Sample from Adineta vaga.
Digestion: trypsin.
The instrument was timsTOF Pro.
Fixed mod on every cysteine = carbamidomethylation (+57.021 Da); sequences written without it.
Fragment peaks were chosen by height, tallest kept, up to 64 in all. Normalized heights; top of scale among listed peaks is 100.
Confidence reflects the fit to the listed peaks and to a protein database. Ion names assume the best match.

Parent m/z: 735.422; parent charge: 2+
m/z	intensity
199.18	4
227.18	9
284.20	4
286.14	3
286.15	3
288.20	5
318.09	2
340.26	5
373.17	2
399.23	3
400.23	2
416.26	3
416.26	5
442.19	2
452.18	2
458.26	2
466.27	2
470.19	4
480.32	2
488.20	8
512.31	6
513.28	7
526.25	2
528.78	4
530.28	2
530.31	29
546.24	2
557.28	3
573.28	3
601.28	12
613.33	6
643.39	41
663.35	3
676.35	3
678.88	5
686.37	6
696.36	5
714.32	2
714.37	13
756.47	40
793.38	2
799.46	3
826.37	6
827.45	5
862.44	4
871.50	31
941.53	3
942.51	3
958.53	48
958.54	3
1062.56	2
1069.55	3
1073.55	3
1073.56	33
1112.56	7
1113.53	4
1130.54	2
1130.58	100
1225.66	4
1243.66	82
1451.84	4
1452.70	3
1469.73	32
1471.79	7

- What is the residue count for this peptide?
  13 amino acid residues.

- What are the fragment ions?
  y2: 288.20
y3: 416.26
y4: 530.31
y5: 643.39
y6: 756.47
y7: 871.50
y8: 958.53
y9: 1073.56
y10: 1130.58
y11: 1243.66
y12²⁺: 678.88
b2: 227.18
b3: 340.26
b5: 512.31
b7: 714.37
b8: 827.45
y4-NH3: 513.28
y10-H2O: 1112.56
y10-NH3²⁺: 557.28
y11-H2O: 1225.66
y11-H2O²⁺: 613.33
b7-H2O: 696.36
a2: 199.18
a7: 686.37
a8: 799.46
internal-LLG: 284.20
internal-LGD: 286.14
internal-DSD: 318.09
internal-LGDS: 373.17
internal-LLGD: 399.23

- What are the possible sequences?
  LLLGDSDLLNQIR
ID confidence: secure, 99%
Other possibilities: none found

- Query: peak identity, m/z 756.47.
  Ion y6 is the peak at m/z 756.47: the last 6 residues (LLNQIR), charge 1+.

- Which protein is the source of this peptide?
  AAA+ ATPase domain-containing protein (OXD698_LOCUS5709, A0A818MCA9, Adineta steineri), residues 2831 to 2843; it is shared, with other genes numbering 3.